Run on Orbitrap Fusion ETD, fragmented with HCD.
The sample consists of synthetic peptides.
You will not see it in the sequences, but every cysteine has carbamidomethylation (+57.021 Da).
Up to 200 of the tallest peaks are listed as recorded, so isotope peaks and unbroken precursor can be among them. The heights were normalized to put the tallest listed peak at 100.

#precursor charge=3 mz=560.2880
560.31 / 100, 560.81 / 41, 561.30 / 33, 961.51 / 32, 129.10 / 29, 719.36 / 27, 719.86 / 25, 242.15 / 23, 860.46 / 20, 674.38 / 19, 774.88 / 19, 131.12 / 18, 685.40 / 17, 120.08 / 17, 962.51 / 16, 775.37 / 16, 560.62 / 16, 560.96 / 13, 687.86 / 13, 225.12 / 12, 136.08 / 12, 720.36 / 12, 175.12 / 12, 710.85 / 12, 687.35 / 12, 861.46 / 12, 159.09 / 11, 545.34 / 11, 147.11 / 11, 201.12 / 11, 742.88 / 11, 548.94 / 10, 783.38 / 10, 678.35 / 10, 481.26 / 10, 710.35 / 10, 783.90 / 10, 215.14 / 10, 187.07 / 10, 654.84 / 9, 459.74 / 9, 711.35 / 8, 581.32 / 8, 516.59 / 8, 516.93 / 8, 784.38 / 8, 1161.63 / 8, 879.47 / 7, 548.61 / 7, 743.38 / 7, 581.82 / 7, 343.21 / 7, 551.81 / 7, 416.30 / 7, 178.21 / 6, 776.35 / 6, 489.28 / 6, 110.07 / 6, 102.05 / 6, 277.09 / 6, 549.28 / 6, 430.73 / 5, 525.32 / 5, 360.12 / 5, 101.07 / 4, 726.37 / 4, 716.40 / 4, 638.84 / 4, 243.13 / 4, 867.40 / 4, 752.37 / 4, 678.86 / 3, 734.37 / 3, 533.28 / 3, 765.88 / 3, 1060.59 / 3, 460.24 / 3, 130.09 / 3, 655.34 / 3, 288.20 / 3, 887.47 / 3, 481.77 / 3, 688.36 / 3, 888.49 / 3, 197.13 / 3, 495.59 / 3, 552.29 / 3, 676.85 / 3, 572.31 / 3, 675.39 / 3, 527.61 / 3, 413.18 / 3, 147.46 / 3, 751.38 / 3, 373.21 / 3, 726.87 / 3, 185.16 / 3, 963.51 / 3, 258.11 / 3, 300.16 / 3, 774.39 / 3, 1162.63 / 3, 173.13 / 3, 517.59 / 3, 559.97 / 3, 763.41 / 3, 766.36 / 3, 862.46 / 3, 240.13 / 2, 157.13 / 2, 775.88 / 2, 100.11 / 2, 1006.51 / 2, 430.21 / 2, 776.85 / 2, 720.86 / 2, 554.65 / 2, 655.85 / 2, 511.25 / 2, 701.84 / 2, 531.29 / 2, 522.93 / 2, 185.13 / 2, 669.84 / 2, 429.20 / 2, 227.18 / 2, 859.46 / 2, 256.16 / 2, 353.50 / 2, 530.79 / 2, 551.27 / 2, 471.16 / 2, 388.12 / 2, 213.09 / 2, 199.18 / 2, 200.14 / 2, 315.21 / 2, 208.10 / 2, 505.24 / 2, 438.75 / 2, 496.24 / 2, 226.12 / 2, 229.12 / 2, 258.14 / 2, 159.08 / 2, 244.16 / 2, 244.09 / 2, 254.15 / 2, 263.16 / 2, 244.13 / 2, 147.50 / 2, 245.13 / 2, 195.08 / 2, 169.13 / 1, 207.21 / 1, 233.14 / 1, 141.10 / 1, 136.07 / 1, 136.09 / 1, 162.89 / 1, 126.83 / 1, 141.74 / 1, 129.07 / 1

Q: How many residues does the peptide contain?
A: Length: 13 residues.

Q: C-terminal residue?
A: The residue is arginine (R).

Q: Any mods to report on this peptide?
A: Yes, the peptide carries oxidation on M4.

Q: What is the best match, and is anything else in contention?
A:
1. IQEM(ox)TVTWEEKLR, 99%

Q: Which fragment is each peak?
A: y1 = 175.12; y2 = 288.20; y3 = 416.30; y4 = 545.34; y5 = 674.38; y6 = 860.46; y6++ = 430.73; y7 = 961.51; y7++ = 481.26; y8 = 1060.59; y8++ = 530.79; y9 = 1161.63; y9++ = 581.32; y10++ = 654.84; y11++ = 719.36; y12++ = 783.38; b2 = 242.15; y3-NH3++ = 200.14; y9-H2O++ = 572.31; y11-CH4SO++ = 687.35; y11-H2O++ = 710.35; y11-NH3++ = 710.85; y12-CH4SO++ = 751.38; y12-H2O++ = 774.39; y12-NH3++ = 774.88; b2-NH3 = 225.12; internal-TV-CO = 173.13; internal-TV = 201.12; internal-EK-H2O = 240.13; internal-QE = 258.11; internal-EK = 258.14; internal-EM(ox) = 277.09; imm(Q) = 101.07; imm(E) = 102.05; imm(W) = 159.09; y7++ M+1 = 481.77; y8++ M+1 = 531.29; y9++ M+1 = 581.82; y10++ M+1 = 655.34; y10++ M+2 = 655.85; y5 M+1 = 675.39; y11-CH4SO++ M+1 = 687.86; y11-CH4SO++ M+2 = 688.36; y11-NH3++ M+1 = 711.35; y11++ M+1 = 719.86; y11++ M+2 = 720.36; y11++ M+3 = 720.86; y12-NH3++ M+1 = 775.37; y12-NH3++ M+2 = 775.88; y6 M+1 = 861.46; y6 M+2 = 862.46; y7 M+1 = 962.51; y7 M+2 = 963.51; y9 M+1 = 1162.63

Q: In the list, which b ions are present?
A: b2.